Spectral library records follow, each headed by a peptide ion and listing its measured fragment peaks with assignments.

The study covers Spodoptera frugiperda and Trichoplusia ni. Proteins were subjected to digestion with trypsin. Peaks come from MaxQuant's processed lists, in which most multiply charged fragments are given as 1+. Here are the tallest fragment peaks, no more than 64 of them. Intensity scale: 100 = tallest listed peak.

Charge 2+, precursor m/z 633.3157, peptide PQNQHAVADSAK
[129.102] 11 = y(1)-H2O / [130.086] 7 = y(1)-NH3 / [147.113] 15 = y(1) / [171.111] 1 = int AV /
[178.211] 4 / [196.011] 2 / [198.123] 3 = a(2) / [218.150] 9 = y(2) /
[218.517] 2 / [226.119] 20 = b(2) / [243.108] 3 = int QN / [305.183] 21 = y(3) /
[338.665] 4 = b(6)++ / [340.163] 3 = b(3) / [346.711] 2 / [357.190] 3 /
[380.167] 2 = int NQH / [420.210] 6 = y(4) / [451.201] 4 = b(4)-NH3 / [468.220] 7 = b(4) /
[481.226] 2 = b(9)++ / [491.246] 8 = y(5) / [550.274] 4 / [560.262] 3 = b(11)++ /
[584.797] 2 = y(11)++ / [590.311] 10 = y(6) / [605.278] 11 = b(5) / [648.326] 2 = a(6) /
[661.352] 19 = y(7) / [676.315] 12 = b(6) / [736.338] 3 / [775.389] 7 = b(7) /
[798.413] 19 = y(8) / [846.423] 2 = b(8) / [909.460] 3 / [926.469] 2 = y(9) /
[961.451] 10 = b(9) / [1040.513] 27 = y(10) / [1102.516] 3 / [1119.507] 2 = b(11) /
[1150.557] 13 = y(11)-H2O / [1168.536] 2 / [1230.589] 14 / [1247.600] 10 /
[1265.625] 100 = p
Assignment confidence: 0.99

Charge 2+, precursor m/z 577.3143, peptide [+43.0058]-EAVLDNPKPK
[129.102] 2 = y(1)-H2O / [145.060] 4 = a(1) / [147.113] 1 = y(1) / [149.045] 4 /
[167.055] 6 / [173.056] 9 = b(1) / [175.119] 2 / [178.234] 7 /
[221.084] 3 / [226.154] 10 = y(2)-H2O / [239.095] 28 / [244.093] 17 = b(2) /
[244.166] 7 = y(2) / [260.138] 1 / [262.832] 1 / [267.273] 1 /
[268.978] 2 / [285.009] 20 / [299.061] 28 / [343.161] 7 = b(3) /
[344.978] 2 / [355.069] 100 / [362.199] 1 / [373.081] 4 /
[400.984] 1 / [415.036] 11 / [418.995] 14 / [469.317] 2 = y(4) /
[583.358] 6 = y(5) / [667.379] 1 / [680.418] 1 / [698.382] 9 = y(6) /
[787.397] 1 / [811.467] 22 = y(7) / [813.484] 2 / [910.532] 4 = y(8) /
[911.552] 2 / [981.570] 8 = y(9) / [1091.539] 38
Assignment confidence: 0.90